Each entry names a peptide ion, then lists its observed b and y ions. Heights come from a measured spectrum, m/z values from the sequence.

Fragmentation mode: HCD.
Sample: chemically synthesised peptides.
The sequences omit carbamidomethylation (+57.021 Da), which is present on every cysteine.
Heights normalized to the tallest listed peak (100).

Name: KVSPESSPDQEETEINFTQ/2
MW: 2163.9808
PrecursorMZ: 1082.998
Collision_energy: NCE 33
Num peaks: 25
147.076 55 y1
228.171 5 b2
248.124 100 y2
315.203 20 b3
395.193 13 y3
412.255 1 b4
509.235 7 y4
528.254 2 b10++
541.298 12 b5
592.775 5 b11++
622.320 3 y5
628.330 11 b6
657.296 5 b12++
707.820 6 b13++
715.362 25 b7
772.342 8 b14++
828.884 2 b15++
885.905 2 b16++
927.442 10 b9
959.439 5 b17++
1055.500 8 b10
1184.543 7 b11
1313.586 6 b12
1414.633 1 b13
1543.676 1 b14

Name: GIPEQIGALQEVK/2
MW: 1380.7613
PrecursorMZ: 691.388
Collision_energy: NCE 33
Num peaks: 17
147.113 14 y1
171.113 5 b2
246.181 18 y2
268.166 1 b3
375.224 8 y3
493.287 2 y9++
503.282 13 y4
525.267 5 b5
606.335 80 y11++
616.366 17 y5
638.351 2 b6
687.404 13 y6
744.425 100 y7
857.509 49 y8
985.568 35 y9
1114.610 23 y10
1211.663 18 y11

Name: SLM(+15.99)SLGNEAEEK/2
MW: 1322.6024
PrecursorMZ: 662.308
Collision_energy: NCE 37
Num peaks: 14
147.113 23 y1
201.123 51 b2
276.155 38 y2
348.159 36 b3
405.198 24 y3
435.191 8 b4
476.235 50 y4
562.250 1 y10++
605.278 19 y5
719.321 18 y6
776.342 100 y7
889.426 29 y8
976.458 44 y9
1123.494 6 y10

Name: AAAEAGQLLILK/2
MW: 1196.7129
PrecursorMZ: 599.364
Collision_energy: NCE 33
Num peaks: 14
143.081 100 b2
147.113 64 y1
214.119 61 b3
260.197 54 y2
343.161 36 b4
373.281 30 y3
414.198 5 b5
486.365 21 y4
712.362 10 b8
784.529 57 y7
825.446 7 b9
855.566 72 y8
984.609 27 y9
1055.646 18 y10

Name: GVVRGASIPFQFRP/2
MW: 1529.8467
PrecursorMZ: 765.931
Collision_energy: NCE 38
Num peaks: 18
116.071 71 y1
157.097 26 b2
256.166 18 b3
272.172 14 y2
412.267 29 b4
419.240 14 y3
419.251 14 b9++
627.357 34 b7
687.886 21 y12++
708.399 48 b13++
740.441 100 b8
791.420 88 y6
984.562 24 b10
991.536 29 y8
1062.573 19 y9
1112.621 25 b11
1119.595 63 y10
1259.690 27 b12

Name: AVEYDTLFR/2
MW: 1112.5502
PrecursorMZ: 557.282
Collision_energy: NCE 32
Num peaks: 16
171.113 56 b2
175.119 12 y1
268.663 1 y4++
300.155 12 b3
322.187 17 y2
326.177 1 y5++
407.708 1 y6++
435.271 13 y3
521.764 1 y8++
536.319 39 y4
578.246 1 b5
651.346 38 y5
679.293 1 b6
814.409 60 y6
943.452 100 y7
1042.520 1 y8

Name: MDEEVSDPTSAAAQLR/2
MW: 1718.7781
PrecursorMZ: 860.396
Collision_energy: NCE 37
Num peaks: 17
175.119 16 y1
247.075 25 b2
288.203 3 y2
376.117 20 b3
416.262 3 y3
487.299 5 y4
505.160 9 b4
558.336 7 y5
604.228 2 b5
629.373 5 y6
716.405 6 y7
817.453 4 y8
914.505 100 y9
1029.532 8 y10
1116.564 25 y11
1215.633 8 y12
1344.675 2 y13

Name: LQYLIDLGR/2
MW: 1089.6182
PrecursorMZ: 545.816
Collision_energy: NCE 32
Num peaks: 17
175.119 3 y1
232.140 4 y2
242.150 62 b2
287.171 1 y5++
343.713 1 y6++
345.224 28 y3
405.213 15 b3
425.245 1 y7++
460.251 19 y4
489.274 1 y8++
518.297 2 b4
573.336 28 y5
631.381 1 b5
686.420 30 y6
746.408 1 b6
849.483 100 y7
977.541 3 y8

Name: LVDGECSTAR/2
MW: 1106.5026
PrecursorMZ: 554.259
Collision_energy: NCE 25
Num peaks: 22
175.119 1 y1
213.160 32 b2
246.156 1 y2
297.637 1 y5++
328.187 8 b3
347.204 2 y3
362.158 1 y6++
385.208 1 b4
390.669 1 y7++
434.236 4 y4
448.182 7 y8++
497.717 7 y9++
514.251 2 b5
594.266 11 y5
674.281 1 b6
723.309 4 y6
761.313 1 b7
780.331 16 y7
862.361 1 b8
895.357 100 y8
933.398 1 b9
994.426 6 y9